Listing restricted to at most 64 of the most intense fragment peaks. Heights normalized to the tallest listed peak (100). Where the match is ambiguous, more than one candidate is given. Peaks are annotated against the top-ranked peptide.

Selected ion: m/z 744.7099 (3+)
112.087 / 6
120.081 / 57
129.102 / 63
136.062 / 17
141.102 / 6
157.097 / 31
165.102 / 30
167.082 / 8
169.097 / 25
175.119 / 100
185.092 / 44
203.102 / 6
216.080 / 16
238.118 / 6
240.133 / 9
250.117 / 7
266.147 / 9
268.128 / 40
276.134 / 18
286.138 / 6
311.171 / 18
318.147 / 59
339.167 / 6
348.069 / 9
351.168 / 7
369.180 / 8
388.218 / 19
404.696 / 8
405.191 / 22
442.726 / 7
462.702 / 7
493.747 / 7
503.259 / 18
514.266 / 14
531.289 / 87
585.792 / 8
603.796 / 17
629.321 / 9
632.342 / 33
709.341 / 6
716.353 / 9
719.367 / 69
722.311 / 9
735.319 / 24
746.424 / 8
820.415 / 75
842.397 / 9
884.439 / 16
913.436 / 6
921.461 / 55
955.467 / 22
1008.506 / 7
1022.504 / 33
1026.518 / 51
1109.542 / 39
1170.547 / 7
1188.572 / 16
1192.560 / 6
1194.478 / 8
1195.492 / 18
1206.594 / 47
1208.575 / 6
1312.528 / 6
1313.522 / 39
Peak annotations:
immonium R-NH3 112.087
b3-H2O 2+ 141.102
internal-SP-CO 157.097
y3-H2O 2+ 165.102
internal-SP-H2O 167.082
internal-PA 169.097
y1 175.119
internal-SP 185.092
internal-TT 203.102
internal-PAA 240.133
y5 2+ 266.147
internal-PST-H2O 268.128
internal-PST 286.138
internal-PAAA 311.171
b10 2+ 442.726
y5-NH3 514.266
y5 531.289
y12 2+ 603.796
b7 629.321
y6 632.342
b8 716.353
y7 719.367
y8 820.415
b19-H2O 2+ 842.397
b10 884.439
y9 921.461
b11 955.467
b12-H2O 1008.506
y10 1022.504
b12 1026.518
y11 1109.542
y12-H2O 1188.572
y12 1206.594
Plausible peptides: {"LKGSAGDSPAAAPSTTTSTPSATR": "98%"}
Explained intensity: 65%
Cleavages seen: 13 of 23
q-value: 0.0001
From protein: WKF domain-containing protein (NCU10062, Q7S050)
Position in protein: 14-37
Species: Neurospora crassa
Order taken from the database: L1-D7, P9-A10, P20-T23

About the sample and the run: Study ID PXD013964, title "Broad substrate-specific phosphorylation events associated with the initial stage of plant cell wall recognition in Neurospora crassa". Source organism: Neurospora crassa. Recorded for this sample: strain: FGSC 2489; genotype: wild type; medium: Vogel's salts, pre-grown on 2% sucrose; treatment: glucomannodextrins; dose: 2 mM; time: 2 minute. Protease used: trypsin. Instrument used: Q Exactive.